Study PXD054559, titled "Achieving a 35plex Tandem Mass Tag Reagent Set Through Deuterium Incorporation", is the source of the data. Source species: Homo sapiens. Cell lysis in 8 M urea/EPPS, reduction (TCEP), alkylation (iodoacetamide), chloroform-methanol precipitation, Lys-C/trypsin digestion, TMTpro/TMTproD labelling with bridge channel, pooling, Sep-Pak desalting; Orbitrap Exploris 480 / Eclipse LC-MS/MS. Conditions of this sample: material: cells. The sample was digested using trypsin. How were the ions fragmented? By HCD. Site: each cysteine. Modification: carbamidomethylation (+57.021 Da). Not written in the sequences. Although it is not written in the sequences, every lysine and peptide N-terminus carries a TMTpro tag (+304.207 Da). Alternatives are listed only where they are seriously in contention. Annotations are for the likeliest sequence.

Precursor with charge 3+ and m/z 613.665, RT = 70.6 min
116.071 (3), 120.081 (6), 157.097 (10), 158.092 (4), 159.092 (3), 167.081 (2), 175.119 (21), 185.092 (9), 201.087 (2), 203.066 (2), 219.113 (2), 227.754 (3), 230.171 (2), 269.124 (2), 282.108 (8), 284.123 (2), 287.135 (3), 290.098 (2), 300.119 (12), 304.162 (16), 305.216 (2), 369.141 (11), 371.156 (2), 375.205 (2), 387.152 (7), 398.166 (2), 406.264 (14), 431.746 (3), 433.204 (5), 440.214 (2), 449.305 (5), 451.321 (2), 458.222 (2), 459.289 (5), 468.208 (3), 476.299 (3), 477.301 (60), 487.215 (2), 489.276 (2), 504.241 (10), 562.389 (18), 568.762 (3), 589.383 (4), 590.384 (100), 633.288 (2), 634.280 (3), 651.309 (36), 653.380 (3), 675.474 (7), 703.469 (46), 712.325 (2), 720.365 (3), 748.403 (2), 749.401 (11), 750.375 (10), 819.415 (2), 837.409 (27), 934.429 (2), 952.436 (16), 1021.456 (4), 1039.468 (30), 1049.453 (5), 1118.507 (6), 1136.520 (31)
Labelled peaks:
ion	m/z
b3	590.384
b2	477.301
b4	703.469
y5	651.309
y10	1136.520
y9	1039.468
y7	837.409
y1	175.119
a3	562.389
y8	952.436
y2	304.162
b1	406.264
int. PSD	300.119
y6	750.375
y4	504.241
int. PS-CO	157.097
int. PS	185.092
int. PSD-H2O	282.108
a4	675.474
int. PSDS	387.152
Imm-F	120.081
y10-H2O	1118.507
y3	433.204
a2	449.305
b2-H2O	459.289
y9-H2O	1021.456
y1-NH3	158.092
y5-NH3	634.280
y8-NH3^2	468.208
y2-NH3	287.135
y10^2	568.762
y8-H2O	934.429
int. SD	203.066
cleaved tag	305.216
y4-NH3	487.215
int. PSDSVF	633.288
int. AE	201.087
int. PS-H2O	167.081
int. FA	219.113
int. SDS	290.098
Rank 1: TALLPSDSVFAEER - near certain
PTMs: only the fixed ones
Elemental formula: C75[13C]7H132N18[15N]2O27
Cleavages seen: 13 of 13
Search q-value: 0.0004
Source protein: Zinc finger protein 638 (ZNF638, Q14966)
Protein positions: 1221-1234
Precursor neutral mass: 1837.973 Da